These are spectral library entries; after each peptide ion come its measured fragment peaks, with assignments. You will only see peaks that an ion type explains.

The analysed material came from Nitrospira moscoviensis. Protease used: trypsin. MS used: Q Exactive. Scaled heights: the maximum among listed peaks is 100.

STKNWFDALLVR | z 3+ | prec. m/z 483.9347
120.081 100 F immonium
159.092 13 b3²⁺
161.093 16 a2
175.119 55 y1
257.161 14 y2-NH3
274.188 12 y2
300.157 9 b3-NH3
301.131 8 internal NW
387.272 44 y3
431.228 9 b4
500.356 28 y4
571.393 29 y5
617.298 8 b5
686.422 29 y6
Assignment confidence: 0.99